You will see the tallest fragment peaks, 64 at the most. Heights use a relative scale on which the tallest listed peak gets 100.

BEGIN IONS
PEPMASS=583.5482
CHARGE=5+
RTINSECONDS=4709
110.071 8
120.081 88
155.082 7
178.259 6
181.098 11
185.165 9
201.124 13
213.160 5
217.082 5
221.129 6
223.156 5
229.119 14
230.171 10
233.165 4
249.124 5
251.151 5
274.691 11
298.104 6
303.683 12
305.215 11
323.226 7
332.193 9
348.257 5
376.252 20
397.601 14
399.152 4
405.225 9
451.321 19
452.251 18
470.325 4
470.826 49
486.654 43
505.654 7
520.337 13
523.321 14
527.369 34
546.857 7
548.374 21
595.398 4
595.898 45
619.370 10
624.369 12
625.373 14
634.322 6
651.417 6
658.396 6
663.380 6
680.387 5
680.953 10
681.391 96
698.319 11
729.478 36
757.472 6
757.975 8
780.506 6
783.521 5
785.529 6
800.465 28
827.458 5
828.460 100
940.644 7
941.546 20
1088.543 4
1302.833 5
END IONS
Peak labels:
451.32,y1 +K[+304.2071]
940.64,y3 +GK[+304.2071]
470.83,y3++
527.37,y4++ +I
595.90,y5++ +H
397.60,y5+++
680.95,y7++ +GI
729.48,y8++ +P
486.65,y8+++
520.34,y9+++ +T
625.37,y12+++ +EAD
658.40,y13+++ +V
376.25,b1 +[+304.2071]-A
523.32,b2 +F
624.37,b3 +T
681.39,b4 +G
828.46,b5 +F
941.55,b6 +I
663.38,b4-H2O
348.26,a1
800.47,a5
155.08,internal PG
185.17,internal IV-CO
201.12,internal VE-CO
213.16,internal IV
217.08,internal DT
221.13,internal FT-CO
223.16,internal IH-CO
229.12,internal VE
249.12,internal FT
251.15,internal IH
405.23,internal PGIH
110.07,Imm-H
120.08,Imm-F
305.22,intact tag
Peptide call: [+304.2071]-AFTGFIVEADTPGIHIGK[+304.2071]K[+304.2071]
Reliability: very strong
Mods: a TMTpro tag on the N-terminus, a TMTpro tag on K18 and a TMTpro tag on K19; Molecular formula: C117[13C]21H220N26[15N]6O35; Error: +3.5 ppm; Intensity explained: 78%; Bond coverage: 14 of 18; From protein: Medium-chain specific acyl-CoA dehydrogenase, mitochondrial (Acadm, P45952); Position in protein: 218-236; Order not shown by the fragments: E8-D10, G13-I14, G17-K18

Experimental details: Origin (species): Mus musculus. Digestion enzyme: trypsin. Fragmentation by HCD; spectra measured on Orbitrap Fusion Lumos.